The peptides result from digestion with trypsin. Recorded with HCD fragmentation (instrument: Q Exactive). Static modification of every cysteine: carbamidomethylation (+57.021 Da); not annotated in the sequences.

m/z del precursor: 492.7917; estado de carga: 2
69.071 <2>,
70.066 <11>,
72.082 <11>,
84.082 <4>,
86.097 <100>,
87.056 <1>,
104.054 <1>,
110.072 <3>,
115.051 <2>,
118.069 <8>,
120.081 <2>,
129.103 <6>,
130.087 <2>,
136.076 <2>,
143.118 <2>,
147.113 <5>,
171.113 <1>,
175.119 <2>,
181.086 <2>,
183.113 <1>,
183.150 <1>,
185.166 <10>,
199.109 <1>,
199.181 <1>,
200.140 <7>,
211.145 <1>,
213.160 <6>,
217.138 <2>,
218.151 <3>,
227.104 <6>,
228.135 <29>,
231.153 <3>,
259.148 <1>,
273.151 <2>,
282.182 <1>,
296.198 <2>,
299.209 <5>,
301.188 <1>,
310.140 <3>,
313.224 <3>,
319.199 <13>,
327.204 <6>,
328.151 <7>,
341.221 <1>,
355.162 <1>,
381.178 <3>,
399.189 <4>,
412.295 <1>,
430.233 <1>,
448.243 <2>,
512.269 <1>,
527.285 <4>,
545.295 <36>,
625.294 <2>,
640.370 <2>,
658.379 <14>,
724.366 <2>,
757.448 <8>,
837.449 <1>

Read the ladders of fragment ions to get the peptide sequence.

From precursor m/z 492.7917 and charge 2+, the neutral mass comes to 983.569 Da.

y series, reading in from the C-terminus, initial value water plus a proton (19.018):
y1 147.113: +128.095 = K
y2 218.151: +71.038 = A
y3 319.199: +101.048 = T
y4 448.243: +129.044 = E
y5 545.295: +97.052 = P
y6 658.379: +113.084 = L/I
y7 757.448: +99.069 = V
What is left from the last y ion to MH+: 227.13 = a mass that would fit A + R, or L/I + N, or Q + V

b fragments, read from the N-terminus, starting with one proton (1.007):
b ion 115.051: +114.044 = perhaps N, or G + G
b ion 228.135: +113.084 = L/I
b ion 327.204: +99.069 = V

The steps fix [114.044]LVLPETAK, where a mass stands for residues that they leave open. Each L may be isoleucine.

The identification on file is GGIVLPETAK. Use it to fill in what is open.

GG weighs 114.043, for the gap of 114.044.
Its calculated mass is 983.565 Da, and the precursor gives 983.569.

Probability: 99%
Peak assignments: {"70.07": "imm(P)", "72.08": "imm(V)", "84.08": "imm(K-NH3)", "86.10": "imm(L/I)", "87.06": "a2", "115.05": "b2", "129.10": "y1-H2O", "130.09": "y1-NH3", "143.12": "internal GI-CO", "147.11": "y1", "171.11": "internal GI", "183.15": "internal LP-CO", "185.17": "internal IV-CO", "199.11": "internal PE-CO", "200.14": "a3", "211.15": "internal LP", "213.16": "internal IV", "218.15": "y2", "227.10": "internal PE", "228.14": "b3", "273.15": "y5(2+)", "299.21": "a4", "301.19": "y3-H2O", "310.14": "internal PET-H2O", "319.20": "y3", "327.20": "b4", "328.15": "internal PET", "399.19": "internal PETA", "430.23": "y4-H2O", "448.24": "y4", "527.29": "y5-H2O", "545.30": "y5", "640.37": "y6-H2O", "658.38": "y6", "757.45": "y7"}